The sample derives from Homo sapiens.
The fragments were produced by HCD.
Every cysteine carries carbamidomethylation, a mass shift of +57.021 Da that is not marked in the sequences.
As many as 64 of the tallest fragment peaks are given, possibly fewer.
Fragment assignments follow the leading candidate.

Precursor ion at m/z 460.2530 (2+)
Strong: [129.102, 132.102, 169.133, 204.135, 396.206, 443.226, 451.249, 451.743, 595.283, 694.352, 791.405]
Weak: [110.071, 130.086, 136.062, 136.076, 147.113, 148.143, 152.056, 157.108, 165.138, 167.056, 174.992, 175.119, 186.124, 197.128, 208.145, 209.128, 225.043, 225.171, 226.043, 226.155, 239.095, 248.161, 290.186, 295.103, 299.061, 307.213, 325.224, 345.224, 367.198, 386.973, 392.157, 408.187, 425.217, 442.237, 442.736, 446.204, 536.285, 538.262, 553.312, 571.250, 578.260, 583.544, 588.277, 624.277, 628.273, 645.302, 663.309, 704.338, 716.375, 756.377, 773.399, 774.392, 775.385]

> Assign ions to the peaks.
147.113: y1 +K
204.135: y2 +G
367.198: y3 +Y
538.262: y5 +GN
595.283: y6 +G
694.352: y7 +V
791.405: y8 +P
396.206: y8(2+)
226.155: b2 +KP
325.224: b3 +V
553.312: b6 +GGN
716.375: b7 +Y
773.399: b8 +G
129.102: y1-H2O
130.086: y1-NH3
186.124: y2-H2O
578.260: y6-NH3
208.145: b2-H2O
209.128: b2-NH3
307.213: b3-H2O
536.285: b6-NH3
451.249: parent-H2O(2+)
451.743: parent-NH3(2+)
169.133: internal-PV-CO
197.128: internal-PV
392.157: internal-GGNY
425.217: internal-PVGGN
588.277: internal-PVGGNY
136.076: imm Y

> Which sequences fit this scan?
KPVGGNYGK (confidence 99%)